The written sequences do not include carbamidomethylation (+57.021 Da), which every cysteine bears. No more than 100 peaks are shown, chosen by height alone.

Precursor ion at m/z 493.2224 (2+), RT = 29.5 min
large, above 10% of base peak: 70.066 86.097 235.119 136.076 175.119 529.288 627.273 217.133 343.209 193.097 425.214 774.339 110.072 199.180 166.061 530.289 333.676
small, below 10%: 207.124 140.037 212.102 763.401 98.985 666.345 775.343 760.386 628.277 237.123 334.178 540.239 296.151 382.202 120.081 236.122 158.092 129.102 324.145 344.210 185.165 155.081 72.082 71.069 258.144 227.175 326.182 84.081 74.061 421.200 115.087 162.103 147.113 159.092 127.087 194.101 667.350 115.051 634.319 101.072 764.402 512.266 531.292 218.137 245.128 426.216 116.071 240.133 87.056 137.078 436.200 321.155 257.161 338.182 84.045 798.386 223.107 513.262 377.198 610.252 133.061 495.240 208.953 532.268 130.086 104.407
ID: GGPFSDSYR [99%]
PTMs: none
Mass error: +0.1 ppm
Share of listed intensity explained: 45%
Bonds covered: 7 of 8
Protein match: Carbonic anhydrase 1 (CA1, P00915)
Order not fixed by the main ion series: none
Peak labels: 70.066 (imm(P)), 71.069 (imm(P)+i), 87.056 (a2), 115.051 (b2), 120.081 (imm(F)), 127.087 (int. GP-28), 136.076 (imm(Y)), 137.078 (imm(Y)+i), 155.081 (int. GP), 158.092 (y1-17), 175.119 (y1), 212.102 (b3), 217.133 (int. PF-28), 218.137 (int. PF-28+i), 245.128 (int. PF), 321.155 (y2-17), 338.182 (y2), 425.214 (y3), 426.216 (y3+i), 436.200 (y7(2+)), 540.239 (y4), 610.252 (y5-17), 627.273 (y5), 628.277 (y5+i), 774.339 (y6), 775.343 (y6+i)
Likely interfering peptide: GYPHWPAR, 2+, precursor 492.25. Ions: 343.209 (y3), 529.288 (y4), 666.345 (y5), 763.401 (y6)

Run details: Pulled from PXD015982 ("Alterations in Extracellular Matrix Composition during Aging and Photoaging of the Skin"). Organism(s): Homo sapiens. The sample: material: skin, hip; extract: cellular fraction (NaCl/CHAPS). Proteolysis was carried out with trypsin. Instrument used: LTQ Orbitrap Velos.